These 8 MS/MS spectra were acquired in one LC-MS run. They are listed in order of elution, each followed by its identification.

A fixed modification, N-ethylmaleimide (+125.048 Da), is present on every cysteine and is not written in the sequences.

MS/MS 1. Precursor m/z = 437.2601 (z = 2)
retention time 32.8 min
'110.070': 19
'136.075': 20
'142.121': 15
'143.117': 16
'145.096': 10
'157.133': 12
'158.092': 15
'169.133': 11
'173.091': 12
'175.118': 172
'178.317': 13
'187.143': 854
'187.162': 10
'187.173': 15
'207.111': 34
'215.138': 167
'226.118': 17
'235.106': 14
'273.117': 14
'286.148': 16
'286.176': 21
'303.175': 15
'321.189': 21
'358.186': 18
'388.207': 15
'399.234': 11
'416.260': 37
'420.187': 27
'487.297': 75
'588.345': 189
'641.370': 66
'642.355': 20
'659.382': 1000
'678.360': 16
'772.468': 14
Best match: TIATALQR
Estimated probability: 99%
Modified residues: none
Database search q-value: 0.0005
Fragment matches: y6 = 659.382, a2 = 187.143, y5 = 588.345, y1 = 175.118, b2 = 215.138, y4 = 487.297, y6-H2O = 641.370, y3 = 416.260, b3 = 286.176, y6-H2O 2+ = 321.189, y6-NH3 = 642.355, y2-NH3 = 286.148, y2 = 303.175, y1-NH3 = 158.092, y7 = 772.468, int. AT = 173.091, y3-NH3 = 399.234, int. AT-CO = 145.096

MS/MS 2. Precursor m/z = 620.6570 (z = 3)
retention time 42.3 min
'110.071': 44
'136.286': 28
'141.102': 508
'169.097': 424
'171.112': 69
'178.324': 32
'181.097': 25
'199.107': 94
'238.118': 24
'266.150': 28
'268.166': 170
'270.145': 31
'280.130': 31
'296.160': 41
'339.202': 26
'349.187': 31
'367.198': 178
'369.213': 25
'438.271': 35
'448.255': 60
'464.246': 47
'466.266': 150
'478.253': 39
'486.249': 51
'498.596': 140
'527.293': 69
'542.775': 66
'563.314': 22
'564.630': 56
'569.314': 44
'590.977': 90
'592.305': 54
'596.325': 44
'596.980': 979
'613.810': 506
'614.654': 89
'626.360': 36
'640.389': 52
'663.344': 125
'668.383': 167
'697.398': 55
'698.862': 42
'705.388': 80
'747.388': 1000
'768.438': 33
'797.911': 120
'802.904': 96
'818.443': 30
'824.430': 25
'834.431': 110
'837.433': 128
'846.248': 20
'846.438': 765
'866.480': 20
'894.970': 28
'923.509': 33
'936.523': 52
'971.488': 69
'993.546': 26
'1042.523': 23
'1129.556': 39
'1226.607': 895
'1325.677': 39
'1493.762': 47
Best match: APPTPAVPSAHELQSTTR
Estimated probability: 99%
Modified residues: none
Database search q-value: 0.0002
Protein match: Transcription elongation factor Eaf N-terminal domain-containing protein (FGENESH: predicted gene_11.10, A0A0K3CL18)
Fragment matches: y14 2+ = 747.388, y17 3+ = 596.980, y11 = 1226.607, y16 2+ = 846.438, a2 = 141.102, y11 2+ = 613.810, b2 = 169.097, b4 = 367.198, int. PAV = 268.166, int. PTPAV = 466.266, y16-H2O 2+ = 837.433, y12 2+ = 663.344, y15 2+ = 797.911, y7 = 834.431, int. PT = 199.107, p-H2O 3+ = 614.654, y6 = 705.388, y8 = 971.488, int. AV = 171.112, y16 3+ = 564.630, y5 = 592.305, y8 2+ = 486.249, b5 = 464.246, y14 = 1493.762, Imm-H = 110.071, b14 2+ = 698.862, int. PPT = 296.160, y12 = 1325.677, y10 = 1129.556, b4-H2O = 349.187, int. TPA = 270.145, b9 = 818.443, b3 = 266.150, y17 2+ = 894.970, a4 = 339.202, int. PT-H2O = 181.097, int. TPAV = 369.213, y9 = 1042.523, int. PPTPAV = 563.314

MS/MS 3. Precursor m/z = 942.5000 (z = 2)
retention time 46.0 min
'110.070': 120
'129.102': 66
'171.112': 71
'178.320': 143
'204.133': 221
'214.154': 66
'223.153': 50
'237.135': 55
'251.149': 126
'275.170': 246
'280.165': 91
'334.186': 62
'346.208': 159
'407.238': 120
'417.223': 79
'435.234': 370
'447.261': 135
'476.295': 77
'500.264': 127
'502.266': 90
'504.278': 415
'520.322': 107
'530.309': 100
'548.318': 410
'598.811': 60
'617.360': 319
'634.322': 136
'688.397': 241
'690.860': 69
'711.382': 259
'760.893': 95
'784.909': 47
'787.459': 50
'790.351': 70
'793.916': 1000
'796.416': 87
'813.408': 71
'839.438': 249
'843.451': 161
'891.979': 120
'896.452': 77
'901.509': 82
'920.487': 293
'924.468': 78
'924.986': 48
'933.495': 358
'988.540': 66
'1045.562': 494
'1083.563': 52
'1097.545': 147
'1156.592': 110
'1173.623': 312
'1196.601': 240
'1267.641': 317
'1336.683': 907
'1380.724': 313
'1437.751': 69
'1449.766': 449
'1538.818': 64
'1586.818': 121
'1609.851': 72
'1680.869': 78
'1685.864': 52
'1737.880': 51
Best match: TPVHLYQGSNVALGTAAGK
Estimated probability: 99%
Modified residues: none
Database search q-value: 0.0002
Fragment matches: y16 2+ = 793.916, y14 = 1336.683, y12 = 1045.562, y15 = 1449.766, y6 = 504.278, b5 = 548.318, b4 = 435.234, p-H2O 2+ = 933.495, y7 = 617.360, b12 = 1267.641, b13 = 1380.724, y13 = 1173.623, b6 = 711.382, b7 = 839.438, y3 = 275.170, y8 = 688.397, b11 = 1196.601, y2 = 204.133, y17 2+ = 843.451, y4 = 346.208, b10 = 1097.545, b12 2+ = 634.322, y5 = 447.261, int. HL = 251.149, y16 = 1586.818, a4 = 407.238, Imm-H = 110.070, y18 2+ = 891.979, y13-NH3 = 1156.592, a5 = 520.322, b5-H2O = 530.309, b15-H2O 2+ = 760.893, b3-H2O = 280.165, b16-H2O 2+ = 796.416, y10 = 901.509, b4-H2O = 417.223, b17 = 1680.869, b8 = 896.452, a2 = 171.112, b14 = 1437.751, b13 2+ = 690.860, y11 = 988.540, y1-H2O = 129.102, int. PVH = 334.186, b11 2+ = 598.811, int. VH = 237.135, b18 = 1737.880, y9 = 787.459, int. HL-CO = 223.153, y16-H2O 2+ = 784.909

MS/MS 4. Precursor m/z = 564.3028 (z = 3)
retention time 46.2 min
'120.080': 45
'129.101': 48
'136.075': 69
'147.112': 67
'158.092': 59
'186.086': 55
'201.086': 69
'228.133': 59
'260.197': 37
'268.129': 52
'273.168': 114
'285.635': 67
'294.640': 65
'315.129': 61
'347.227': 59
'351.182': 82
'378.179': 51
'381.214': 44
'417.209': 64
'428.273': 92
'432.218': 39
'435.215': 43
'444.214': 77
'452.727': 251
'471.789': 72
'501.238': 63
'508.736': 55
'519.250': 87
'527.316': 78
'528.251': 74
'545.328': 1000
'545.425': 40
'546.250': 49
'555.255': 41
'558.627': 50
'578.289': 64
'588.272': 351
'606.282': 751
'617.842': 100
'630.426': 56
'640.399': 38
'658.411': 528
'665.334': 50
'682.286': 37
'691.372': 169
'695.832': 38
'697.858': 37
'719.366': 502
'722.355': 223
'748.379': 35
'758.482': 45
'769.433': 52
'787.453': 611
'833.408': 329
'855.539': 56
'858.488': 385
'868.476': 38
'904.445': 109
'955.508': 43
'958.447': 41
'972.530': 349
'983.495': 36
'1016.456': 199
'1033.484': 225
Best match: RTSSSSLNAELPTSIK
Estimated probability: 99%
Modified residues: none
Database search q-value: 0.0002
Fragment matches: y5 = 545.328, b6 = 606.282, y7 = 787.453, y6 = 658.411, b7 = 719.366, y8 = 858.488, b6-H2O = 588.272, y9 = 972.530, b8 = 833.408, b9 2+ = 452.727, b10 = 1033.484, b10-NH3 = 1016.456, a7 = 691.372, y5 2+ = 273.168, b9 = 904.445, b5 = 519.250, b7-H2O 2+ = 351.182, y5-H2O = 527.316, b9-NH3 2+ = 444.214, int. AE = 201.086, y1 = 147.112, b6-H2O 2+ = 294.640, a6 = 578.289, b8 2+ = 417.209, b5-H2O = 501.238, int. NAE = 315.129, y3 = 347.227, int. LN = 228.133, int. NA-CO = 158.092, b10-NH3 2+ = 508.736, int. NA = 186.086, p-NH3 3+ = 558.627, y1-H2O = 129.101, y9-NH3 = 955.508, b4 = 432.218, y6-H2O = 640.399, y2 = 260.197

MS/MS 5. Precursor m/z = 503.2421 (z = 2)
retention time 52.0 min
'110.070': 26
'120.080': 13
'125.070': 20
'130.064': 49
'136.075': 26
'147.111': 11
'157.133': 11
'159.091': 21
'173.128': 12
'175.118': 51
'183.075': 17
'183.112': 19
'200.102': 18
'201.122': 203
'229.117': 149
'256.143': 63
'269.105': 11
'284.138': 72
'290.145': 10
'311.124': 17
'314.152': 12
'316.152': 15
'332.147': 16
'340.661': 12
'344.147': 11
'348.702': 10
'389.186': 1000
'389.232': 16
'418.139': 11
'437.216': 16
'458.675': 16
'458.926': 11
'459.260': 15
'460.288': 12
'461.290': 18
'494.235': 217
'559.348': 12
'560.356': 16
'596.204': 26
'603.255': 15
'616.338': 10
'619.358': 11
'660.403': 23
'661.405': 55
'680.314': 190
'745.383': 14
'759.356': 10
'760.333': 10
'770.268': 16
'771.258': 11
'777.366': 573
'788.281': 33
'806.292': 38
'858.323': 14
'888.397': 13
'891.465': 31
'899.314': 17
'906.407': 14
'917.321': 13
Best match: VEPWGFDR
Estimated probability: 99%
Modified residues: none
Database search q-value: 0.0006
Fragment matches: y6 2+ = 389.186, y6 = 777.366, y4 = 494.235, a2 = 201.122, y5 = 680.314, b2 = 229.117, int. PW = 284.138, int. PW-CO = 256.143, y1 = 175.118, Imm-W = 159.091, y3 = 437.216, y5-NH3 2+ = 332.147, int. PWGFD = 603.255, y7 = 906.407, y7-H2O = 888.397, Imm-F = 120.080, y5 2+ = 340.661, y6-NH3 = 760.333, y6-H2O = 759.356, y2 = 290.145

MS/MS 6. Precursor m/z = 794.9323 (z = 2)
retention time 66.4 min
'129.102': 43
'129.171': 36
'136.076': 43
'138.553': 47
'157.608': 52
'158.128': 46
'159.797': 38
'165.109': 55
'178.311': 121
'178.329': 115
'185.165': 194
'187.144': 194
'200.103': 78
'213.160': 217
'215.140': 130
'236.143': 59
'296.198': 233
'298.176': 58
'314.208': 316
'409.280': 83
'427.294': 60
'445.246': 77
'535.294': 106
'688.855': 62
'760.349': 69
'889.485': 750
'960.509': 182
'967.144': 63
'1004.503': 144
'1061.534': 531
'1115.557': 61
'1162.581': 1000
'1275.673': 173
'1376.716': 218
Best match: LVTITGDPSGISMAVK
Estimated probability: 90%
Modified residues: none
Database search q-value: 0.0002
Fragment matches: y12 = 1162.581, y9 = 889.485, y11 = 1061.534, b3 = 314.208, b3-H2O = 296.198, y14 = 1376.716, b2 = 213.160, int. TI-CO = 187.144, a2 = 185.165, y13 = 1275.673, y10 = 1004.503, int. TI = 215.140, y5 = 535.294, b4-H2O = 409.280, y9 2+ = 445.246, y14 2+ = 688.855, b4 = 427.294, y1-H2O = 129.102

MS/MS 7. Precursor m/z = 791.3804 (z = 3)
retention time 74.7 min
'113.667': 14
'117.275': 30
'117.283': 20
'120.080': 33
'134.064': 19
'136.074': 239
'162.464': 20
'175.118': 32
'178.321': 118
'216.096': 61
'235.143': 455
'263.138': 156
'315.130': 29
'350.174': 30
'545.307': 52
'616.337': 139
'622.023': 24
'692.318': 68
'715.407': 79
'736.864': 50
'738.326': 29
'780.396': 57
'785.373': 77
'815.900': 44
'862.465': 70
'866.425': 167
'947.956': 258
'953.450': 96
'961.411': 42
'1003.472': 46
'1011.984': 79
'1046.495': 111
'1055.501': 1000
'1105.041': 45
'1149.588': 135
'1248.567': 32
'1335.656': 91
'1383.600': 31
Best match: YVSQYTASHWGTEFVAELQR
Estimated probability: 99%
Modified residues: none
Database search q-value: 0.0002
Fragment matches: y18 2+ = 1055.501, a2 = 235.143, y16 2+ = 947.956, Imm-Y = 136.074, y15 2+ = 866.425, b2 = 263.138, y5 = 616.337, y10 = 1149.588, y18-H2O 2+ = 1046.495, y11 = 1335.656, y6 = 715.407, y17 2+ = 1011.984, p-H2O 3+ = 785.373, y7 = 862.465, int. SQ = 216.096, y4 = 545.307, y12 2+ = 736.864, y17-NH3 2+ = 1003.472, y19 2+ = 1105.041, y14 2+ = 815.900, Imm-F = 120.080, y1 = 175.118, b3 = 350.174

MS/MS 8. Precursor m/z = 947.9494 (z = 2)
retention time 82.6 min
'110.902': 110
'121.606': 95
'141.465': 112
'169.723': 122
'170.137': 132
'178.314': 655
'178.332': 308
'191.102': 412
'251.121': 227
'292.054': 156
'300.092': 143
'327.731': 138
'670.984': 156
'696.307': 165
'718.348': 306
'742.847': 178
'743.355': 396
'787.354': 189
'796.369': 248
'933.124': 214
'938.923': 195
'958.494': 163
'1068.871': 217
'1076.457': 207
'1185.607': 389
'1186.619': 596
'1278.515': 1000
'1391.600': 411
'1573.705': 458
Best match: VGVM[+15.9949]SVEDAGDSDLLSITA
Estimated probability: 90%
Modified residues: oxidation on M4
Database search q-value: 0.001
Fragment matches: b13 = 1278.515, b16-H2O = 1573.705, y2 = 191.102, b14 = 1391.600, b7 = 718.348, b11 = 1076.457

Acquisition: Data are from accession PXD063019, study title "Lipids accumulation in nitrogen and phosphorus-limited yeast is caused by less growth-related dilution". Species listed for the study: Yarrowia lipolytica and Rhodotorula toruloides. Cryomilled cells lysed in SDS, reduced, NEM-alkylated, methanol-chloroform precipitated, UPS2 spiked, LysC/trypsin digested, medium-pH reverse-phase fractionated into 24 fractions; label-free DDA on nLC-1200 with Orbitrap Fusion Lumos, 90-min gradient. Experimental condition: strain: IFO0880; material: cells; method: label-free data-dependent acquisition, Orbitrap Fusion Lumos. Peptides were generated by digestion with trypsin. The peptide ions were fragmented by HCD.